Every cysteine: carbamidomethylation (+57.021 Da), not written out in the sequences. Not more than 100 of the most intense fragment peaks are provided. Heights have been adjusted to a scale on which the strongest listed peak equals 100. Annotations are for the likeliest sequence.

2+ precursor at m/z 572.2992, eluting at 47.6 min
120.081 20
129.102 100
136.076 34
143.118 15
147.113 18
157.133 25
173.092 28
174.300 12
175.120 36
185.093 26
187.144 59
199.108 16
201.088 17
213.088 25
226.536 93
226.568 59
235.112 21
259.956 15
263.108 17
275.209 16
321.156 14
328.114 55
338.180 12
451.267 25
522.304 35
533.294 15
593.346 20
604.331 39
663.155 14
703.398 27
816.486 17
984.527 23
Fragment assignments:
147.113 → y1 +K
533.294 → y5
604.331 → y6 +A
703.398 → y7 +V
816.486 → y8 +L
213.088 → b2 +DP
328.114 → b3 +D
129.102 → y1-H2O
185.093 → a2
What it could be:
#1 DPDLVAVASEK | high, 99%
Share of listed intensity explained: 34%; From protein: Enhancer of mRNA-decapping protein 4 WD40 repeat region domain-containing protein (FOMPIDRAFT_1026825, S8ESN7); Location: 562-572; Observed mass: 1142.584 Da; Residues whose order the peaks leave open: D1-P2, V7-E10

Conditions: Species of origin: Fomitopsis pinicola. For digestion, trypsin was used. Instrument | Orbitrap Exploris 480.